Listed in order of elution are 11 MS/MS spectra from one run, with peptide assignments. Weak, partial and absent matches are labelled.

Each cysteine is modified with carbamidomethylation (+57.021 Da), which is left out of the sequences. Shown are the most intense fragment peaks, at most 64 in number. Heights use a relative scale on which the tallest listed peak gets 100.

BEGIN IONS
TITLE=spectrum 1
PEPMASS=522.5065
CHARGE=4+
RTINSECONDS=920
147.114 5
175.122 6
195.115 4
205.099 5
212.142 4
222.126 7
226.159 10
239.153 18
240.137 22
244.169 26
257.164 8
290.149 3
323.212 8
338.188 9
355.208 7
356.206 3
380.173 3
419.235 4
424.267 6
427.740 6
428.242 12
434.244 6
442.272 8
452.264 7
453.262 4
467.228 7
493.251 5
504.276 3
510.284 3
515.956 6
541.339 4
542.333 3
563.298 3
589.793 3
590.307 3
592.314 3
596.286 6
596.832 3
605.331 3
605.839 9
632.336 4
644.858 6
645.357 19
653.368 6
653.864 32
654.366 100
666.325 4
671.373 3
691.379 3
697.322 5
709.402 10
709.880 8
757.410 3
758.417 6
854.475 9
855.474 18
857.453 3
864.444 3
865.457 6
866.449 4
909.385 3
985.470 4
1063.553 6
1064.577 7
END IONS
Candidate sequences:
- NQHLVSQQKDPDTEEYR, strong, 90%
Modifications: none
Assignments: 175.122 y1+ | 338.188 y2+ | 467.228 y3+ | 697.322 y5+ | 909.385 y7+ | 380.173 b3+ | 493.251 b4+ | 592.314 b5+ | 1063.553 b9+ | 589.793 b10++

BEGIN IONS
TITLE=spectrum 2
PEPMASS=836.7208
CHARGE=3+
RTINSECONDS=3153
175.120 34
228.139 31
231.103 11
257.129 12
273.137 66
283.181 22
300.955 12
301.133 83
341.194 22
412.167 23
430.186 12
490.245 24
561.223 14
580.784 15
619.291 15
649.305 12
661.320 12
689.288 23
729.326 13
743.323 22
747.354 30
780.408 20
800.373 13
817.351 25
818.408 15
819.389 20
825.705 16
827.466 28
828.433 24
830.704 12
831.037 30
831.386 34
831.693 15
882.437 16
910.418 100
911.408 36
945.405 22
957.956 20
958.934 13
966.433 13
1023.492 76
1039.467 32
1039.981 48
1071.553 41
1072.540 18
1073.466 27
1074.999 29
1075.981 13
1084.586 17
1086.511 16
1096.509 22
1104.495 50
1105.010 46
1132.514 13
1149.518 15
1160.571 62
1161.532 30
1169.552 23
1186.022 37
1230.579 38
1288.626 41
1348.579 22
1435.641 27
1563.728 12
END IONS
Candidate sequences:
- HYEMQQQQFQHLYQEWER, very strong, 99%
Modifications: none
Assignments: 175.120 y1+ | 490.245 y3+ | 619.291 y4+ | 747.354 y5+ | 910.418 y6+ | 1023.492 y7+ | 1160.571 y8+ | 580.784 y8++ | 1288.626 y9+ | 1563.728 y11+ | 1039.981 y15++ | 1104.495 y16++ | 1186.022 y17++ | 301.133 b2+ | 561.223 b4+ | 689.288 b5+ | 817.351 b6+ | 945.405 b7+ | 1073.466 b8+ | 1348.579 b10+ | 743.323 b11++ | 729.326 y5-H2O+ | 412.167 b3-H2O+ | 273.137 a2+ | 830.704 parent-H2O+++ | 831.037 parent-NH3+++ | 257.129 internal QQ

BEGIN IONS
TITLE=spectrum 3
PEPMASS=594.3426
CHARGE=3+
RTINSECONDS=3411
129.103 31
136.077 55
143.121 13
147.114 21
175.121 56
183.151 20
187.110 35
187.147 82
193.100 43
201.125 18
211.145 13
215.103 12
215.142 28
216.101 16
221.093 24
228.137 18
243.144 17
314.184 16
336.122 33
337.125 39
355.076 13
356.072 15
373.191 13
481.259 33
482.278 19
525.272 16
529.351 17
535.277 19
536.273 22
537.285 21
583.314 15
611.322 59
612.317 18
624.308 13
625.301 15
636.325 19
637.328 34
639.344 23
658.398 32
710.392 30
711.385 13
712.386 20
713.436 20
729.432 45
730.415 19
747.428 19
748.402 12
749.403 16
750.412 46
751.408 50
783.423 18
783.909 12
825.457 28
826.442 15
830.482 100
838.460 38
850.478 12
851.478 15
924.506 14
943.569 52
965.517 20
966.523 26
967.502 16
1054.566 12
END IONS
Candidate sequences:
- NKAPAEVQITAEQLLR, very strong, 99%
Modifications: none
Assignments: 175.121 y1+ | 529.351 y4+ | 658.398 y5+ | 729.432 y6+ | 830.482 y7+ | 943.569 y8+ | 243.144 b2+ | 314.184 b3+ | 482.278 b5+ | 611.322 b6+ | 710.392 b7+ | 525.272 internal PAEVQ

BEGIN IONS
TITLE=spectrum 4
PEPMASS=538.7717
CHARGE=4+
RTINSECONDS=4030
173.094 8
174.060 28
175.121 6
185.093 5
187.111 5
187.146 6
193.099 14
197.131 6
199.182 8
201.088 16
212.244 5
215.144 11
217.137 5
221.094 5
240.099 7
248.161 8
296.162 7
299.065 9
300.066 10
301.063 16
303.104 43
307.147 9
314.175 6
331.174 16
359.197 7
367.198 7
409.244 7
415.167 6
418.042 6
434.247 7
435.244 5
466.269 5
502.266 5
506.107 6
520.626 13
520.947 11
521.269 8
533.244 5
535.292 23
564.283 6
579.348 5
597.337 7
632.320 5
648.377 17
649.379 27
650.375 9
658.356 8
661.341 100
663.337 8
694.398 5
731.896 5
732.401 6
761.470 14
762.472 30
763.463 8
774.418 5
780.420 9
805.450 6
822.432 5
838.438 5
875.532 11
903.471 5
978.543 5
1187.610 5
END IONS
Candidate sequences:
- EQGYDPFKEDLNHLVGYK, strong, 90%
Modifications: none
Assignments: 367.198 y3+ | 466.269 y4+ | 579.348 y5+ | 1187.610 y10+ | 658.356 y11++ | 731.896 y12++ | 780.420 y13++ | 632.320 y16+++ | 521.269 y9-NH3++ | 240.099 b2-H2O+ | 732.401 y12++ isotope

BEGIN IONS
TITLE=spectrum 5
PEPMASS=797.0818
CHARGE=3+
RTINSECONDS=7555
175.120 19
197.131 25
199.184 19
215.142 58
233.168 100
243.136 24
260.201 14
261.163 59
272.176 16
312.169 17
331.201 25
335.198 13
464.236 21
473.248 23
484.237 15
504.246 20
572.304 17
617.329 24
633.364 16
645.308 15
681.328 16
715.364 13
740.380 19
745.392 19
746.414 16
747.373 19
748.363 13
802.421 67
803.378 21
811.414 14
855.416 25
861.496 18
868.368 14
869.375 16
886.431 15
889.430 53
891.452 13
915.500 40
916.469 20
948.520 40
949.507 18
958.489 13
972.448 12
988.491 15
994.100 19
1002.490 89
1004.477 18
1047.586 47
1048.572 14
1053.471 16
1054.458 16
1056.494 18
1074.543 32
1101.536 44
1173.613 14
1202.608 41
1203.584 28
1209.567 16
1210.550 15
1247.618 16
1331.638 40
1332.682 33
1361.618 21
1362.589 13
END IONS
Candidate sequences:
- FLVNCHDLTFNILGQIGDNAK, strong, 90%
Modifications: only the fixed ones
Assignments: 504.246 y5+ | 617.329 y6+ | 745.392 y7+ | 802.421 y8+ | 915.500 y9+ | 958.489 y17++ | 261.163 b2+ | 1247.618 b10+ | 681.328 b11++ | 869.375 b7-NH3+ | 233.168 a2+

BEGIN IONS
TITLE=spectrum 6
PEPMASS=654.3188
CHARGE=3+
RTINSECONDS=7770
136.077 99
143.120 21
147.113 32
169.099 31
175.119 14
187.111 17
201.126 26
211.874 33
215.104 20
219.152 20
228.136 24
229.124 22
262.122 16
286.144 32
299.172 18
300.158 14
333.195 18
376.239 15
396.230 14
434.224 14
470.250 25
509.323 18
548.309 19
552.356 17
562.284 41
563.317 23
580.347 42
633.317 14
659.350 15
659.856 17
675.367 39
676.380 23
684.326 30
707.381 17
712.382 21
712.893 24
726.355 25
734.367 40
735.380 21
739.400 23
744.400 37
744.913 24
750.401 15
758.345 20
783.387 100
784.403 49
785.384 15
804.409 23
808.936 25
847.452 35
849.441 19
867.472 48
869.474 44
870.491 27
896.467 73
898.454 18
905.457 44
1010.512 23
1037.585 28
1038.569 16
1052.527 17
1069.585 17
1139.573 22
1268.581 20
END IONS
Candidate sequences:
- VFDESLSMFTELQQMR, strong, 90%
Modifications: none
Assignments: 175.119 y1+ | 434.224 y3+ | 562.284 y4+ | 675.367 y5+ | 804.409 y6+ | 905.457 y7+ | 1052.527 y8+ | 219.152 a2+

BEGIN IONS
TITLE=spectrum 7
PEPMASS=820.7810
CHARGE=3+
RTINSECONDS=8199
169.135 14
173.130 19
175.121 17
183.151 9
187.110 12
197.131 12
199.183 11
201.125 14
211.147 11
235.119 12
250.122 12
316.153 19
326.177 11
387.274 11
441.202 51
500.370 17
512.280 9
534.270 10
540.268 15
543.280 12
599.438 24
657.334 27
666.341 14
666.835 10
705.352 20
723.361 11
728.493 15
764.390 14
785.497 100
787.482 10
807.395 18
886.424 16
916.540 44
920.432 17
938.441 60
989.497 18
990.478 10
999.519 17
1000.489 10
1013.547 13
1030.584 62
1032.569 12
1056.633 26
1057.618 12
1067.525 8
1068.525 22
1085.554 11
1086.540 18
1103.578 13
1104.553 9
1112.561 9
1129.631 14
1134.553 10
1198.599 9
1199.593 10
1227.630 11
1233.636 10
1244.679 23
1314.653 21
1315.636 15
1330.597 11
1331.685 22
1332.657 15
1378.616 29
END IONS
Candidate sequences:
- QTIPHYYLSIDVNMGEVLLVR, strong, 90%
Modifications: none
Assignments: 175.121 y1+ | 387.274 y3+ | 599.438 y5+ | 785.497 y7+ | 916.540 y8+ | 1030.584 y9+ | 1244.679 y11+ | 1103.578 b9+ | 1331.685 b11+ | 666.341 b11++ | 1013.547 y9-NH3+ | 326.177 b3-NH3+ | 723.361 b6-NH3+ | 886.424 b7-NH3+ | 1085.554 b9-H2O+ | 1086.540 b9-NH3+ | 543.280 b9-H2O++ | 1314.653 b11-NH3+ | 657.334 b11-H2O++ | 764.390 b13-NH3++ | 173.130 internal LS-CO | 183.151 internal IP-CO | 201.125 internal LS | 211.147 internal IP | 316.153 internal SID

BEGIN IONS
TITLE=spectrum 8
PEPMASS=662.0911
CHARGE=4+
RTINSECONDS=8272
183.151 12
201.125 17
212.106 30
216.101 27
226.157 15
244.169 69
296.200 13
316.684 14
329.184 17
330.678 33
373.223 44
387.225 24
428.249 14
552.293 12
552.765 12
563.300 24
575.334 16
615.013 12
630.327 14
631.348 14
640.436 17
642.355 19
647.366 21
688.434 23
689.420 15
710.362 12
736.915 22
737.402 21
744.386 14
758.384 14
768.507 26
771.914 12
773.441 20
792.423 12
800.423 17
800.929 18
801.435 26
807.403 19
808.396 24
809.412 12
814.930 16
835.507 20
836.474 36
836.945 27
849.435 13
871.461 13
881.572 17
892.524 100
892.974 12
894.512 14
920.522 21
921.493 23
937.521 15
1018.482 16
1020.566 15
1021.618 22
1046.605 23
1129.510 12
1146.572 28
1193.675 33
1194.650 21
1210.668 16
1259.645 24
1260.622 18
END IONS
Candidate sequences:
- SQIVMLEASAENILQQDFCHAIK, strong, 90%
Modifications: only the fixed ones
Assignments: 1018.482 y8+ | 1259.645 y10+ | 630.327 y10++ | 808.396 y13++ | 216.101 b2+ | 329.184 b3+ | 428.249 b4+ | 801.435 b7+ | 758.384 y6-NH3+ | 1129.510 y9-NH3+

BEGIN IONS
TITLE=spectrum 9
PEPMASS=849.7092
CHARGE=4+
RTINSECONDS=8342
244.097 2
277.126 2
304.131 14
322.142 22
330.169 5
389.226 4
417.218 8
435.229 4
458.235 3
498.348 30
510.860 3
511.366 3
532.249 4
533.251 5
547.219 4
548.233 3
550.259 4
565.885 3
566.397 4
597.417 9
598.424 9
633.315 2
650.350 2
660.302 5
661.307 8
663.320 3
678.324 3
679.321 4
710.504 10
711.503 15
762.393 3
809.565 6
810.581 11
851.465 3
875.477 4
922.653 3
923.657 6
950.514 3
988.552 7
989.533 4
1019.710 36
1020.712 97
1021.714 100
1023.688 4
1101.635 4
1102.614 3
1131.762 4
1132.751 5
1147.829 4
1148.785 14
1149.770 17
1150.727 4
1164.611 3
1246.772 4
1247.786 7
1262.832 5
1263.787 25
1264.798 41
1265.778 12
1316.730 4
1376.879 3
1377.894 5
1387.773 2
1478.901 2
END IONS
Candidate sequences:
- AEAVCAALLASHPTAEVTIVQVDVSNLQSVFR, weak, 45%
- none of these, weak, 55%
Assignments: 950.514 y8+ | 1164.611 y10+

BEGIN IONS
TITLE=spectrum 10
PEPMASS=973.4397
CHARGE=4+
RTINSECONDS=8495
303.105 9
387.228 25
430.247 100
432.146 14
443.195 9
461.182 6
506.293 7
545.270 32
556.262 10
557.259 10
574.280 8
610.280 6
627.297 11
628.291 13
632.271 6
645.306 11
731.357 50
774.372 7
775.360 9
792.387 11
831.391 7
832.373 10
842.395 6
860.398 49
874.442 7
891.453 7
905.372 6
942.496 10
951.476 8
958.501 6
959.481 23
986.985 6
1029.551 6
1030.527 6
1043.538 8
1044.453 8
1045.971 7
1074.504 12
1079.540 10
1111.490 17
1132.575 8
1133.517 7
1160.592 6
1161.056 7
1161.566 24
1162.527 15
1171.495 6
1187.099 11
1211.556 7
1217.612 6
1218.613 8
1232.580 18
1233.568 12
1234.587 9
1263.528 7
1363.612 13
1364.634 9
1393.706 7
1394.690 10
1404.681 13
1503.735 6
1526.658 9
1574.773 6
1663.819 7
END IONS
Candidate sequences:
- SMNGALAFVDTSDCTVMNIAEHYMASDVEWDPTGR, strong, 90%
Modifications: only the fixed ones
Assignments: 430.247 y4+ | 545.270 y5+ | 731.357 y6+ | 860.398 y7+ | 959.481 y8+ | 1074.504 y9+ | 1232.580 y11+ | 1363.612 y12+ | 1526.658 y13+ | 832.373 y14++ | 1045.971 y18++ | 1111.490 y19++ | 1211.556 y21++ | 461.182 b5+ | 574.280 b6+ | 645.306 b7+ | 792.387 b8+ | 891.453 b9+ | 842.395 y7-H2O+ | 556.262 b6-H2O+ | 627.297 b7-H2O+ | 628.291 b7-NH3+ | 774.372 b8-H2O+ | 775.360 b8-NH3+

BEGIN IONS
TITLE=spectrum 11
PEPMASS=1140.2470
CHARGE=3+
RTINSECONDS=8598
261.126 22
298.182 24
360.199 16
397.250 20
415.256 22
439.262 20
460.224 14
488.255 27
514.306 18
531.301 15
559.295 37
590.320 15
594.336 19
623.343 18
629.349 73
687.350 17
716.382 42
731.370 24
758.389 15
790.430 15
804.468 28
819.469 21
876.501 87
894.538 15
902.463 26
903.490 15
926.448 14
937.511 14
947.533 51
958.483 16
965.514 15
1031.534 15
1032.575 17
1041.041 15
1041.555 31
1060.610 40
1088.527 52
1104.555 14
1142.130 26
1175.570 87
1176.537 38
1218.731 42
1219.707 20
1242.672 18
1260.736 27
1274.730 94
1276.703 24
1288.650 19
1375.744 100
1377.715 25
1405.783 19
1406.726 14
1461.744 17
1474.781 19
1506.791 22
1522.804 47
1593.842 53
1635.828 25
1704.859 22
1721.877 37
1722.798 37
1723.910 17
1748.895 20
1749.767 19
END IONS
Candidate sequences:
- NHDHEVLLANTFCVEAYLQNLFSLSQLDK, weak, 60%
- none of these, weak, 40%
Assignments: 590.320 y5+ | 937.511 y8+ | 1405.783 y12+ | 958.483 b8+ | 1032.575 y9-H2O+

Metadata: Taxonomy: Homo sapiens. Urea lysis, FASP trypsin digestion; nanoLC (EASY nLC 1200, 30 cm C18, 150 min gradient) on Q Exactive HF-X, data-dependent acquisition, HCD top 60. Sample conditions: strain: HK-2; material: cells. Enzyme: trypsin. Fragmentation mode: HCD.